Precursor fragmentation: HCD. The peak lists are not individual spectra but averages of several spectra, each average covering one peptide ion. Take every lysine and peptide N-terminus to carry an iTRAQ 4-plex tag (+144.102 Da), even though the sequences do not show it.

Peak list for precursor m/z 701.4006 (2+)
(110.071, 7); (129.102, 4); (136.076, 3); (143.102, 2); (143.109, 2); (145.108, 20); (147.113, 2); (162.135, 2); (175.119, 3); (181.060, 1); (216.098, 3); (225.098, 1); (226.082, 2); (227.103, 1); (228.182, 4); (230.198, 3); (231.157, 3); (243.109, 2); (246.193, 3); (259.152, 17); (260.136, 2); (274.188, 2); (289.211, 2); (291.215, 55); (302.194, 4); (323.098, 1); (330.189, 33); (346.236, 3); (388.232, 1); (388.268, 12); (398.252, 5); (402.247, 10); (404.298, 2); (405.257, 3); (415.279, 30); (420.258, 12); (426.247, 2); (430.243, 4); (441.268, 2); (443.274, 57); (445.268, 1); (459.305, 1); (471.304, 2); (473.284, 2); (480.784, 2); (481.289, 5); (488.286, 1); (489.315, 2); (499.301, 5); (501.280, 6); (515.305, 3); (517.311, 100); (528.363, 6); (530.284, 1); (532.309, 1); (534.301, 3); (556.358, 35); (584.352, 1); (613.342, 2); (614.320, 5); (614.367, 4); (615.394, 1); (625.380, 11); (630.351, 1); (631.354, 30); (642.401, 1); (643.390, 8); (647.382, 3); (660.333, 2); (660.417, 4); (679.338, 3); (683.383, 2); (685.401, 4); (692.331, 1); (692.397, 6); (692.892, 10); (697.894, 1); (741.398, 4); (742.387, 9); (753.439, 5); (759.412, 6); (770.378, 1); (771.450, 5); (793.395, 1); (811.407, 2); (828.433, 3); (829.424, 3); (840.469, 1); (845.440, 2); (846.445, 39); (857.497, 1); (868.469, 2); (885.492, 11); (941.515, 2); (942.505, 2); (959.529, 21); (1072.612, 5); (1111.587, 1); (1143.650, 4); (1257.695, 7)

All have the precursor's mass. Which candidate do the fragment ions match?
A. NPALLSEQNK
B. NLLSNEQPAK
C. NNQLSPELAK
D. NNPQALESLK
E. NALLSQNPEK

E, namely NALLSQNPEK. Matches (b and y ions) = 6 for A, 5 for B, 6 for C, 6 for D and 17 for E.

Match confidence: almost certain
Peaks accounted for:
145.108  tag ion
216.098  internal SQ
227.103  internal PE
231.157  a1
243.109  internal QN
259.152  b1
274.188  y1-NH3
291.215  y1
302.194  a2
330.189  b2
402.247  y2-H2O
415.279  a3
420.258  y2
426.247  b3-NH3
443.274  b3
499.301  y3-H2O
517.311  y3
528.363  a4
556.358  b4
613.342  y4-H2O
615.394  a5
625.380  b5-H2O
631.354  y4
643.390  b5
692.397  prec-H2O++
692.892  prec-NH3++
741.398  y5-H2O
742.387  y5-NH3
753.439  b6-H2O
759.412  y5
771.450  b6
828.433  y6-H2O
829.424  y6-NH3
846.445  y6
857.497  a7
868.469  b7-NH3
885.492  b7
941.515  y7-H2O
942.505  y7-NH3
959.529  y7
1072.612  y8
1111.587  b9
1143.650  y9